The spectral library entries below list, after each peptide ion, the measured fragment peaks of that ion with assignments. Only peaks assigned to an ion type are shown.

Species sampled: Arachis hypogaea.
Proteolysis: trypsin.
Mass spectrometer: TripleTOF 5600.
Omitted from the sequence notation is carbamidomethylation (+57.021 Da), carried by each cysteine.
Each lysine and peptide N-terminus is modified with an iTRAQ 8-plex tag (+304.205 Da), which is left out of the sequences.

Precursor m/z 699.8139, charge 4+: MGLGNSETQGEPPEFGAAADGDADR
244.097   467 [internal ADG]
305.212   689 [whole tag]
361.182   999 [y(3)+]
436.258   814 [b(1)+]
476.217   365 [y(4)+]
493.278   476 [b(2)+]
606.354   800 [b(3)+]
648.267   882 [y(6)+]
719.282   810 [y(7)+]
777.429   680 [b(5)+]
790.331   519 [y(8)+]
846.435   315 [b(6)-H2O+]
918.413   478 [y(10)+]
975.492   309 [b(7)-H2O+]
993.507   319 [b(7)+]
1065.439   377 [y(11)+]
1388.623   517 [y(14)+]
1408.661   664 [b(11)+]
Confidence in the match: 99%

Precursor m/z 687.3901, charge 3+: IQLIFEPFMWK
159.094   166 [imm. W]
305.211   237 [whole tag]
376.166   82 [internal PFM]
390.294   130 [a(1)+]
418.290   500 [b(1)+]
451.316   417 [y(1)+]
518.362   198 [a(2)+]
546.347   999 [b(2)+]
631.439   203 [a(3)+]
637.387   538 [y(2)+]
659.441   98 [b(3)+]
768.439   166 [y(3)+]
772.532   115 [b(4)+]
915.489   108 [y(4)+]
1012.555   86 [y(5)+]
1048.629   230 [b(6)+]
1292.742   82 [b(8)+]
Confidence in the match: 99%

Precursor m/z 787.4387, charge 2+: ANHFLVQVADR
110.073   61 [imm. H]
175.118   138 [y(1)+]
305.209   68 [whole tag]
376.245   46 [b(1)+]
490.285   67 [b(2)+]
627.347   42 [b(3)+]
800.471   28 [y(7)+]
801.468   28 [y(7)+ isotope]
947.530   75 [y(8)+]
986.580   32 [b(6)+]
1084.597   47 [y(9)+]
1198.647   82 [y(10)+]
1399.751   31 [b(10)+]
1573.865   999 [parent+]
Confidence in the match: 99%